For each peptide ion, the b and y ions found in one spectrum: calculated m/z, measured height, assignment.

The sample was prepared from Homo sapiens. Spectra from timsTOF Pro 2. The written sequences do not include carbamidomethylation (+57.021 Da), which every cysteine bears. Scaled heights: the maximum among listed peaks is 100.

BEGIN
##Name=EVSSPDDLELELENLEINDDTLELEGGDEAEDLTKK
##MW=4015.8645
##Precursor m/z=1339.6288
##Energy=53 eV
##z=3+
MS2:
- 147.113 → 57 [y1]
- 229.118 → 35 [b2]
- 316.150 → 38 [b3]
- 376.255 → 33 [y3]
- 403.182 → 51 [b4]
- 489.340 → 26 [y4]
- 500.235 → 24 [b5]
- 581.783 → 46 [y11^2]
- 604.366 → 38 [y5]
- 615.262 → 38 [b6]
- 646.304 → 11 [y12^2]
- 730.289 → 20 [b7]
- 733.409 → 35 [y6]
- 767.368 → 34 [y14^2]
- 804.446 → 29 [y7]
- 843.373 → 14 [b8]
- 874.433 → 19 [y16^2]
- 933.489 → 100 [y8]
- 972.416 → 21 [b9]
- 1046.482 → 31 [y19^2]
- 1048.516 → 33 [y9]
- 1085.500 → 25 [b10]
- 1105.537 → 29 [y10]
- 1162.559 → 78 [y11]
- 1214.542 → 13 [b11]
- 1224.087 → 30 [y22^2]
- 1291.601 → 49 [y12]
- 1345.630 → 33 [y24^2]
- 1404.685 → 22 [y13]
- 1456.669 → 11 [b13]
- 1523.235 → 49 [y27^2]
- 1533.728 → 22 [y14]
- 1644.299 → 12 [y29^2]
- 1646.812 → 24 [y15]
- 1683.796 → 5 [b15]
- 1701.812 → 6 [y30^2]
- 1747.860 → 12 [y16]
- 1807.852 → 15 [y32^2]
- 1862.887 → 40 [y17]
- 1925.923 → 17 [b17]
- 1977.913 → 16 [y18]
END

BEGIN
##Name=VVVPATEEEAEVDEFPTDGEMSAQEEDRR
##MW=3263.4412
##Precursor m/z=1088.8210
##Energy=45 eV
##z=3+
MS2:
- 166.114 → 6 [y2^2]
- 175.119 → 5 [y1]
- 199.144 → 100 [b2]
- 298.213 → 3 [b3]
- 331.220 → 10 [y2]
- 395.265 → 2 [b4]
- 446.247 → 7 [y3]
- 466.302 → 5 [b5]
- 495.734 → 5 [y8^2]
- 561.254 → 6 [y9^2]
- 575.290 → 4 [y4]
- 654.286 → 14 [y11^2]
- 696.393 → 3 [b7]
- 704.332 → 1 [y5]
- 762.323 → 2 [y13^2]
- 810.850 → 10 [y14^2]
- 832.391 → 3 [y6]
- 884.384 → 5 [y15^2]
- 903.428 → 3 [y7]
- 948.905 → 12 [y16^2]
- 954.478 → 3 [b9]
- 990.460 → 2 [y8]
- 1006.419 → 3 [y17^2]
- 1055.953 → 7 [y18^2]
- 1120.474 → 5 [y19^2]
- 1121.500 → 3 [y9]
- 1155.993 → 4 [y20^2]
- 1220.514 → 7 [y21^2]
- 1250.543 → 1 [y10]
- 1285.035 → 3 [y22^2]
- 1307.564 → 4 [y11]
- 1349.557 → 5 [y23^2]
- 1400.080 → 3 [y24^2]
- 1435.599 → 7 [y25^2]
- 1484.125 → 6 [y26^2]
- 1523.639 → 1 [y13]
- 1533.659 → 4 [y27^2]
- 1620.692 → 4 [y14]
- 1896.803 → 4 [y16]
END

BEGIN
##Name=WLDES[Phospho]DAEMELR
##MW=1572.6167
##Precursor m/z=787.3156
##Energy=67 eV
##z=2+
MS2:
- 175.119 → 15 [y1]
- 288.203 → 27 [y2]
- 300.171 → 19 [b2]
- 415.198 → 12 [b3]
- 417.246 → 28 [y3]
- 544.240 → 5 [b4]
- 548.286 → 37 [y4]
- 677.329 → 15 [y5]
- 748.366 → 100 [y6]
- 826.266 → 12 [b6]
- 863.393 → 38 [y7]
- 897.303 → 5 [b7]
- 1030.391 → 26 [y8]
- 1159.434 → 19 [y9]
- 1274.461 → 13 [y10]
- 1387.545 → 10 [y11]
END

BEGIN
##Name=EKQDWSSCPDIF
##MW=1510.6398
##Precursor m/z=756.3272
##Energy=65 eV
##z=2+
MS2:
- 258.145 → 58 [b2]
- 279.170 → 49 [y2]
- 386.203 → 39 [b3]
- 491.250 → 53 [y4]
- 501.230 → 25 [b4]
- 651.281 → 40 [y5]
- 687.310 → 42 [b5]
- 774.342 → 49 [b6]
- 825.345 → 38 [y7]
- 861.374 → 48 [b7]
- 1021.404 → 60 [b8]
- 1233.484 → 100 [b10]
END

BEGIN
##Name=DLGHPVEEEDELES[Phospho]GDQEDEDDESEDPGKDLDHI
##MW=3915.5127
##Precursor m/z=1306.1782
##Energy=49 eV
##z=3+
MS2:
- 229.118 → 10 [b2]
- 269.161 → 23 [y2]
- 384.188 → 21 [y3]
- 399.211 → 24 [y7^2]
- 423.199 → 46 [b4]
- 439.206 → 10 [b8^2]
- 447.738 → 28 [y8^2]
- 497.272 → 26 [y4]
- 520.251 → 17 [b5]
- 561.241 → 15 [b10^2]
- 569.772 → 19 [y10^2]
- 612.299 → 28 [y5]
- 613.288 → 20 [y11^2]
- 619.320 → 21 [b6]
- 625.762 → 10 [b11^2]
- 677.810 → 11 [y12^2]
- 735.323 → 17 [y13^2]
- 740.394 → 15 [y6]
- 748.362 → 29 [b7]
- 792.837 → 10 [y14^2]
- 797.415 → 18 [y7]
- 830.325 → 12 [b14^2]
- 857.358 → 15 [y15^2]
- 858.835 → 11 [b15^2]
- 877.405 → 17 [b8]
- 894.468 → 100 [y8]
- 914.871 → 19 [y16^2]
- 979.393 → 6 [y17^2]
- 980.378 → 5 [b17^2]
- 1006.448 → 31 [b9]
- 1009.495 → 15 [y9]
- 1100.935 → 22 [y19^2]
- 1102.413 → 21 [b19^2]
- 1121.475 → 14 [b10]
- 1129.446 → 13 [y20^2]
- 1138.537 → 7 [y10]
- 1224.448 → 16 [b21^2]
- 1225.570 → 13 [y11]
- 1250.517 → 26 [b11]
- 1354.612 → 14 [y12]
- 1363.601 → 14 [b12]
- 1389.999 → 11 [b24^2]
- 1454.520 → 15 [b25^2]
- 1469.639 → 11 [y13]
- 1492.644 → 26 [b13]
- 1584.666 → 9 [y14]
- 1585.086 → 8 [y27^2]
- 1653.118 → 10 [b29^2]
- 1699.142 → 12 [y29^2]
- 1710.631 → 2 [b30^2]
- 1713.709 → 15 [y15]
- 1716.664 → 8 [b15]
- 1747.668 → 10 [y30^2]
- 1767.173 → 15 [b31^2]
- 1828.736 → 11 [y16]
- 1831.691 → 3 [b16]
- 1957.778 → 9 [y17]
- 1959.749 → 2 [b17]
END

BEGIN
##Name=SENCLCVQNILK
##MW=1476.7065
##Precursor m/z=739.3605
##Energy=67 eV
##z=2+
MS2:
- 260.197 → 86 [y2]
- 487.324 → 46 [y4]
- 615.382 → 59 [y5]
- 714.451 → 70 [y6]
- 874.482 → 100 [y7]
- 987.566 → 41 [y8]
- 1261.639 → 61 [y10]
END

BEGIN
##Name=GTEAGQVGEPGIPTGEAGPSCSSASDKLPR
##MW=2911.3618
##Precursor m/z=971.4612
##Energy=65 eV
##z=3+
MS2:
- 257.179 → 8 [y4^2]
- 272.172 → 23 [y2]
- 288.119 → 25 [b3]
- 359.156 → 18 [b4]
- 385.256 → 12 [y3]
- 416.178 → 26 [b5]
- 437.243 → 10 [y8^2]
- 480.759 → 12 [y9^2]
- 513.351 → 100 [y4]
- 544.236 → 47 [b6]
- 560.774 → 13 [y10^2]
- 604.290 → 9 [y11^2]
- 628.378 → 26 [y5]
- 643.305 → 45 [b7]
- 652.817 → 25 [y12^2]
- 681.328 → 38 [y13^2]
- 700.326 → 9 [b8]
- 715.410 → 36 [y6]
- 716.846 → 14 [y14^2]
- 781.367 → 14 [y15^2]
- 786.447 → 14 [y7]
- 809.878 → 31 [y16^2]
- 829.369 → 51 [b9]
- 860.402 → 21 [y17^2]
- 873.479 → 20 [y8]
- 908.928 → 43 [y18^2]
- 926.421 → 2 [b10]
- 960.511 → 20 [y9]
- 965.470 → 15 [y19^2]
- 983.443 → 16 [b11]
- 993.981 → 14 [y20^2]
- 1042.507 → 98 [y21^2]
- 1096.527 → 18 [b12]
- 1107.029 → 10 [y22^2]
- 1120.542 → 18 [y10]
- 1135.540 → 74 [y23^2]
- 1185.074 → 27 [y24^2]
- 1207.574 → 14 [y11]
- 1249.103 → 6 [y25^2]
- 1277.614 → 19 [y26^2]
- 1294.627 → 8 [b14]
- 1304.626 → 19 [y12]
- 1313.132 → 17 [y27^2]
- 1361.648 → 25 [y13]
- 1377.654 → 5 [y28^2]
- 1432.685 → 8 [y14]
- 1480.691 → 2 [b16]
- 1551.729 → 5 [b17]
- 1561.728 → 10 [y15]
- 1608.750 → 8 [b18]
- 1618.749 → 24 [y16]
- 1719.797 → 8 [y17]
- 1792.835 → 5 [b20]
- 1816.849 → 7 [y18]
- 1929.933 → 7 [y19]
END

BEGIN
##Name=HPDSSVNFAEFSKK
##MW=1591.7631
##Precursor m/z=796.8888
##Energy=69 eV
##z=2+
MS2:
- 235.119 → 31 [b2]
- 362.240 → 100 [y3]
- 509.308 → 60 [y4]
- 524.210 → 56 [b5]
- 623.278 → 44 [b6]
- 638.351 → 51 [y5]
- 709.388 → 67 [y6]
- 737.321 → 51 [b7]
- 884.390 → 76 [b8]
- 955.427 → 63 [b9]
- 1069.568 → 49 [y9]
- 1084.469 → 66 [b10]
- 1231.538 → 59 [b11]
- 1358.659 → 53 [y12]
- 1455.711 → 47 [y13]
END

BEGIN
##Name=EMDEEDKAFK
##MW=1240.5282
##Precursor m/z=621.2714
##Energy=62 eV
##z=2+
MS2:
- 261.090 → 8 [b2]
- 294.181 → 100 [y2]
- 365.218 → 41 [y3]
- 376.117 → 6 [b3]
- 493.313 → 95 [y4]
- 505.160 → 19 [b4]
- 608.340 → 67 [y5]
- 634.202 → 3 [b5]
- 737.383 → 38 [y6]
- 749.229 → 15 [b6]
- 866.425 → 26 [y7]
- 877.324 → 18 [b7]
- 948.362 → 14 [b8]
- 981.452 → 66 [y8]
- 1095.430 → 8 [b9]
- 1112.493 → 13 [y9]
END

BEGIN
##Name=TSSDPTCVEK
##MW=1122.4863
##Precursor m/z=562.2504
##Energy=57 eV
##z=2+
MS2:
- 189.087 → 17 [b2]
- 276.119 → 12 [b3]
- 276.155 → 42 [y2]
- 375.224 → 37 [y3]
- 391.146 → 20 [b4]
- 488.199 → 14 [b5]
- 535.254 → 24 [y4]
- 589.246 → 13 [b6]
- 636.302 → 45 [y5]
- 733.355 → 100 [y6]
- 848.382 → 27 [y7]
- 935.414 → 22 [y8]
- 1022.446 → 10 [y9]
END

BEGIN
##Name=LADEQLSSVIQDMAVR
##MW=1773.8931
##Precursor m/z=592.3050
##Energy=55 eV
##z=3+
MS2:
- 175.119 → 10 [y1]
- 185.128 → 20 [b2]
- 274.187 → 27 [y2]
- 300.155 → 11 [b3]
- 345.224 → 26 [y3]
- 429.198 → 10 [b4]
- 476.265 → 63 [y4]
- 557.257 → 24 [b5]
- 591.292 → 38 [y5]
- 670.341 → 24 [b6]
- 719.350 → 100 [y6]
- 757.373 → 10 [b7]
- 832.435 → 14 [y7]
- 844.405 → 6 [b8]
- 931.503 → 7 [y8]
- 1018.535 → 11 [y9]
- 1105.567 → 12 [y10]
- 1184.616 → 7 [b11]
- 1218.651 → 11 [y11]
END

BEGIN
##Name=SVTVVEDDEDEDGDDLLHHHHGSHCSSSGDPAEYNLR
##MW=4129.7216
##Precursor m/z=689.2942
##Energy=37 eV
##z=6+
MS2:
- 175.119 → 35 [y1]
- 187.108 → 100 [b2]
- 288.203 → 49 [y2]
- 402.246 → 39 [y3]
- 565.309 → 35 [y4]
- 648.297 → 6 [y12^2]
- 694.352 → 13 [y5]
- 730.362 → 8 [b7]
- 765.389 → 34 [y6]
- 862.442 → 8 [y7]
END

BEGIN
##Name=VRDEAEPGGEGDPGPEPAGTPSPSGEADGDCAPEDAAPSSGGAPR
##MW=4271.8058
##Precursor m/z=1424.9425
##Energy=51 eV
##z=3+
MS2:
- 371.204 → 50 [b3]
- 457.252 → 71 [y5]
- 500.246 → 81 [b4]
- 544.284 → 66 [y6]
- 571.283 → 39 [b5]
- 606.286 → 26 [y13^2]
- 700.326 → 58 [b6]
- 728.369 → 100 [y8]
- 732.323 → 80 [b15^2]
- 797.379 → 71 [b7]
- 799.406 → 44 [y9]
- 870.443 → 32 [y10]
- 985.470 → 48 [y11]
- 1040.464 → 51 [b10]
- 1085.951 → 50 [y23^2]
- 1097.486 → 43 [b11]
- 1177.993 → 42 [y25^2]
- 1211.565 → 38 [y13]
- 1212.513 → 57 [b12]
- 1282.602 → 67 [y14]
- 1341.073 → 67 [y29^2]
- 1442.633 → 18 [y15]
- 1531.157 → 35 [y33^2]
- 1531.631 → 25 [b32^2]
- 1557.660 → 33 [y16]
- 1592.682 → 34 [b16]
- 1614.681 → 77 [y17]
- 1729.708 → 18 [y18]
- 1738.724 → 40 [y38^2]
- 1760.772 → 45 [b18]
- 1787.251 → 27 [y39^2]
- 1800.745 → 8 [y19]
- 1918.841 → 61 [b20]
END